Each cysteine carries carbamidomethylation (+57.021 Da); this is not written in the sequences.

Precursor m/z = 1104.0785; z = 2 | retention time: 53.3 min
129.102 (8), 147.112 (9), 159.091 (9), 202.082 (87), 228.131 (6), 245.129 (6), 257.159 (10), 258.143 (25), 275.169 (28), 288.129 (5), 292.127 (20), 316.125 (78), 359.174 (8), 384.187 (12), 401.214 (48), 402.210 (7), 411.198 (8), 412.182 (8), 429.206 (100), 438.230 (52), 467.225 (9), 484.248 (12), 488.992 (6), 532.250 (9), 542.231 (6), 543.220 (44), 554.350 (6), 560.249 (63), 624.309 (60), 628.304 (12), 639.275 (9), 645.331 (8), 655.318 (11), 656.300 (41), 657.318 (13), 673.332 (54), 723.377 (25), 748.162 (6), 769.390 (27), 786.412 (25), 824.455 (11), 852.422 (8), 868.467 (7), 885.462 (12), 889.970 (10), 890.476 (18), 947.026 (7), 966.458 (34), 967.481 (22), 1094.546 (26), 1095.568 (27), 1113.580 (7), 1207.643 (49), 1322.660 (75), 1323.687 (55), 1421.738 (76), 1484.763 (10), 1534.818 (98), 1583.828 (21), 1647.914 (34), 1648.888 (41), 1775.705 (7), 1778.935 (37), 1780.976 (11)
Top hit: SNNIMILVDLKNEVWYQK, confident
Modifications: none; Chemical formula: C100H159N25O29S; From protein: DNA-directed primase/polymerase protein (PRIMPOL, Q96LW4); Species: Homo sapiens; Order taken from the database: S1-N2
Peak annotations:
129.102 8 y1-18
147.112 9 y1
159.091 9 imm. W
202.082 87 b2
228.131 6 int NI
245.129 6 int IM
257.159 10 y2-18
258.143 25 y2-17
275.169 28 y2
288.129 5 a3
292.127 20 int YQ
316.125 78 b3
359.174 8 int NIM
384.187 12 ?
401.214 48 a4
402.210 7 ?
411.198 8 b4-18
412.182 8 b4-17
429.206 100 b4
438.230 52 y3
467.225 9 ?
484.248 12 ?
488.992 6 ?
532.250 9 a5
542.231 6 b5-18
543.220 44 b5-17
554.350 6 ?
560.249 63 b5
624.309 60 y4
628.304 12 ?
639.275 9 ?
645.331 8 a6
655.318 11 b6-18
656.300 41 b6-17
657.318 13 ?
673.332 54 b6
723.377 25 y5
748.162 6 ?
769.390 27 b7-17
786.412 25 b7
824.455 11 y13^2+
852.422 8 y6
868.467 7 b8-17
885.462 12 b15^2+
889.970 10 y14^2+
890.476 18 y14^2+ isotope
947.026 7 ?
966.458 34 y7
967.481 22 ?
1094.546 26 y8
1095.568 27 parent-17^2+
1113.580 7 b10
1207.643 49 y9
1322.660 75 y10
1323.687 55 ?
1421.738 76 y11
1484.763 10 b13
1534.818 98 y12
1583.828 21 b14
1647.914 34 y13
1648.888 41 ?
1775.705 7 ?
1778.935 37 y14
1780.976 11 ?

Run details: The sample was obtained from Homo sapiens. Protease used: trypsin. Fragmented using HCD.